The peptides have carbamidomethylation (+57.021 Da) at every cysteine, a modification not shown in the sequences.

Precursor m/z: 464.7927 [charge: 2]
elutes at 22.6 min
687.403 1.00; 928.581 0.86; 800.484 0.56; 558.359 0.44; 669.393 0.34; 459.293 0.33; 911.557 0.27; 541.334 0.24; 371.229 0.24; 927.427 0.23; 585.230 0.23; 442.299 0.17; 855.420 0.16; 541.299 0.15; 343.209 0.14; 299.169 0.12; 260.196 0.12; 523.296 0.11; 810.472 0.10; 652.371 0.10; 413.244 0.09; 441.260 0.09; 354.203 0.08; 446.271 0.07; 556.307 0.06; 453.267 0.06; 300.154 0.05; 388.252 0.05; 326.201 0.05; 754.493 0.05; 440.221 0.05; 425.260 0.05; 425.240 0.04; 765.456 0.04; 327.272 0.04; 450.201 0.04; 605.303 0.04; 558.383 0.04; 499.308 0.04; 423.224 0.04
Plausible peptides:
1. KLEVAQLK (prob. 99%)
Error: -4.8 ppm; Explained intensity: 66%; Protein match: Protein GrpE (grpE, B8GXP4); Protein positions: 26-33; Neutral mass: 927.571 Da; Cleavage: one end was not made by the enzyme; Order not fixed by the main ion series: L7-K8
Marked peaks: {"y2": 260.196, "internal VAQ": 299.169, "internal EVA": 300.154, "b3-NH3": 354.203, "b3": 371.229, "y3": 388.252, "b4-NH3": 453.267, "y4": 459.293, "b5": 541.334, "y5": 558.359, "b6-NH3": 652.371, "b6": 669.393, "y6": 687.403, "b7-NH3": 765.456, "y7": 800.484, "precursor": 928.581}

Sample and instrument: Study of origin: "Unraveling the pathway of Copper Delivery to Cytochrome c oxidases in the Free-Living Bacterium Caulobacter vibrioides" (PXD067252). Material from Caulobacter vibrioides NA1000 was analysed. Sample details: strain: NA1000; material: whole cells. Digested with trypsin. The mass spectrometer was timsTOF Pro.